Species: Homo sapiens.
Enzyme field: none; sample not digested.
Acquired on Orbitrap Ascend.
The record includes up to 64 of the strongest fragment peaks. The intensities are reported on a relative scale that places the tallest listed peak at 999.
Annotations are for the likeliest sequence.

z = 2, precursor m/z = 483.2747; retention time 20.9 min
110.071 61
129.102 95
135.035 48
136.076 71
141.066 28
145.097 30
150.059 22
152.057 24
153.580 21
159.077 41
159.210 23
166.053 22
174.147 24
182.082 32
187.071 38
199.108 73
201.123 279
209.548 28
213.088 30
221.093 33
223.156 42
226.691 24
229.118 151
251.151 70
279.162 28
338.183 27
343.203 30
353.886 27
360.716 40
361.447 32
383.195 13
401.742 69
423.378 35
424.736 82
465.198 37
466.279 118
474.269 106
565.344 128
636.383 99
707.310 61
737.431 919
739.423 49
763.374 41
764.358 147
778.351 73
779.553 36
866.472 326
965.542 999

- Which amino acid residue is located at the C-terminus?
  Tyrosine, symbol Y.

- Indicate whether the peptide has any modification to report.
  Modifications to report: none.

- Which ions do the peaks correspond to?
  965.54 [precursor], 737.43 [y6], 866.47 [y7], 201.12 [a2], 229.12 [b2], 565.34 [y4], 466.28 [y3], 474.27 [precursor-18(2+)], 636.38 [y5], 424.74 [y7-18(2+)], 136.08 [Y immonium], 182.08 [y1], 338.18 [y2], 383.20 [b4-18]

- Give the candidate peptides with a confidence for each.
  VETAVKRY
How sure: 99%

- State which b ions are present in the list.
  b2.

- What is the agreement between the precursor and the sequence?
  Expected m/z 483.2744; deviation +0.7 ppm.

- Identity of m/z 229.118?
  m/z 229.118 is due to b2, that is, the first 2 residues (VE), charge 1+.